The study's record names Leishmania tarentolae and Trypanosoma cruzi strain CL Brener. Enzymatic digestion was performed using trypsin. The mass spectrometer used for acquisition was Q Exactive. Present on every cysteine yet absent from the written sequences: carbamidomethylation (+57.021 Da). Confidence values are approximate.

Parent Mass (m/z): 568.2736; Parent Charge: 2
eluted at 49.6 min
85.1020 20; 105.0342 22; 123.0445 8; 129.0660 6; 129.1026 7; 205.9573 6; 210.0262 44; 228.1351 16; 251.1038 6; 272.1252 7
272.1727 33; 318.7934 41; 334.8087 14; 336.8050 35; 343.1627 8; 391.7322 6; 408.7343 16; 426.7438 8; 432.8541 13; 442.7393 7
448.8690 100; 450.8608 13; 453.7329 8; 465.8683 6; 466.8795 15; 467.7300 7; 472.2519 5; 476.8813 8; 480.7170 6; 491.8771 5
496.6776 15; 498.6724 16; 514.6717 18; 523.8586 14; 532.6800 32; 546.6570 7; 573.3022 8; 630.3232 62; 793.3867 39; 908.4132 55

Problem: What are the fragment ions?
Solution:
  129.0660 b2
  228.1351 b3
  272.1252 int(GVD)
  272.1727 y2
  343.1627 b4
  472.2519 y4
  573.3022 y5
  630.3232 y6
  793.3867 y7
  908.4132 y8

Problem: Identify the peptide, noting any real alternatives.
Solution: AGVDYGTAEPR
Confidence: very high

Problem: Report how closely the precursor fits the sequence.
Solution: +1.8 ppm, based on a calculated m/z of 568.2726.

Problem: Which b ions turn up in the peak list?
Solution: b2, b3 and b4.